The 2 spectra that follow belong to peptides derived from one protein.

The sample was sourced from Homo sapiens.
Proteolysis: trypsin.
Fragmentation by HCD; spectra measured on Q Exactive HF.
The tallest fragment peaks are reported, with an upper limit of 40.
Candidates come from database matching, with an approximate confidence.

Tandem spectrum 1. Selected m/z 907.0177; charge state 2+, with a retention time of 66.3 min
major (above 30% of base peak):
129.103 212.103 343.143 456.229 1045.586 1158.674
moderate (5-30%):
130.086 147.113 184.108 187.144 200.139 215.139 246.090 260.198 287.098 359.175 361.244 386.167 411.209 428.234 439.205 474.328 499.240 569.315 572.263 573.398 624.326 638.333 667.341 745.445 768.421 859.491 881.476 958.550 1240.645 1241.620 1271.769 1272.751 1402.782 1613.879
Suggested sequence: AKPNMIISVNGDVITIK (firm)
Peak identities:
343.143,internal PNM
212.103,internal PN
129.103,y1-H2O
1045.586,y10
1158.674,y11
456.229,internal PNMI
361.244,y3
428.234,b8 2+
1271.769,y12
859.491,y8
573.398,y5
474.328,y4
200.139,b2
260.198,y2
958.550,y9
147.113,y1
386.167,internal VNGD
130.086,y1-NH3
569.315,internal PNMII
359.175,internal NMI
1402.782,y13
1613.879,y15
184.108,internal PN-CO
745.445,y7
1240.645,b12
187.144,internal IT-CO
287.098,internal NGD
215.139,internal IT
638.333,b6-NH3
768.421,b15-H2O 2+
246.090,internal NM

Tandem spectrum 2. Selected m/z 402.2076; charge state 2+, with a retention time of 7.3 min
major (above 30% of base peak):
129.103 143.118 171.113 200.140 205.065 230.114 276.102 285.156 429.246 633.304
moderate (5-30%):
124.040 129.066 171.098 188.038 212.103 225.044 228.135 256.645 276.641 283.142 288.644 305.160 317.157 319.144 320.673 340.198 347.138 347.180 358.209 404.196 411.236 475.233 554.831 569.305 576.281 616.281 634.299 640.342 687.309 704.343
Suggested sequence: VAGM(ox)AKPN (firm)
Peak identities:
143.118,a2
200.140,a3
276.102,internal AGM(ox)
230.114,y2
171.113,b2
633.304,y6
205.065,internal GM(ox)
429.246,y4
285.156,y6-CH4SO 2+
347.138,internal AGM(ox)A
704.343,y7
569.305,y6-CH4SO
256.645,y5-CH4SO 2+
228.135,b3
640.342,y7-CH4SO
288.644,y5 2+
358.209,y3
576.281,y5
411.236,y4-H2O
340.198,y3-H2O
404.196,internal GM(ox)AK
317.157,y6 2+
212.103,y2-H2O
129.066,internal AG
616.281,y6-NH3
687.309,y7-NH3

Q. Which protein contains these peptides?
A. Fatty acid-binding protein, adipocyte (FABP4, P15090).

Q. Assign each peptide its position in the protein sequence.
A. VAGMAKPN (33-40), AKPNMIISVNGDVITIK (37-53).

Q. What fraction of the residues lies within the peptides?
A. Sequence coverage: 21/132 residues, 16%.